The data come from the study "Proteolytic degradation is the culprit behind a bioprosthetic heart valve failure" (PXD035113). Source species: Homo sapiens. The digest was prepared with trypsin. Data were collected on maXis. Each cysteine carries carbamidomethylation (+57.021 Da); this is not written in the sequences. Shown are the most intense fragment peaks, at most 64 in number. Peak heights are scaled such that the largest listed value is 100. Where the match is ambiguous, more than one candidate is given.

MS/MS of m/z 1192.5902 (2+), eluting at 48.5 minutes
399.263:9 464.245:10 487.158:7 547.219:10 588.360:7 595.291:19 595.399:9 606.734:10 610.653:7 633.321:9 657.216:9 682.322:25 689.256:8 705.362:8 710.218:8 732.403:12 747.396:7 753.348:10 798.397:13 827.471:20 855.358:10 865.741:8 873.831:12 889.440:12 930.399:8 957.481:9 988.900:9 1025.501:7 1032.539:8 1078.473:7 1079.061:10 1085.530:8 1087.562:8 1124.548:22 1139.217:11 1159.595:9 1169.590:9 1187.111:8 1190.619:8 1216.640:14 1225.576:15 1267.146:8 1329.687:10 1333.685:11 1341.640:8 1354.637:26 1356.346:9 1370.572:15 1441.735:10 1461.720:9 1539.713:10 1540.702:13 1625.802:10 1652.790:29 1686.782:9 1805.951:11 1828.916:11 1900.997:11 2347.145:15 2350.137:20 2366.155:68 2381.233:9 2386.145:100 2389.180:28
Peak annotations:
ion	m/z
y16+	1652.790
y6+	682.322
b8-H2O+	827.471
y5+	595.291
y11+	1225.576
b7+	732.403
y15+	1539.713
y4+	464.245
b12+	1159.595
b6+	633.321
Top candidate: MTVSTLVLGEGATEAEISMTSTR
Estimated confidence: 90%
Calculated mass: 2383.1611 Da | Bonds covered: 7 of 22 | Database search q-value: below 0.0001 | Neutral mass: 2383.166 Da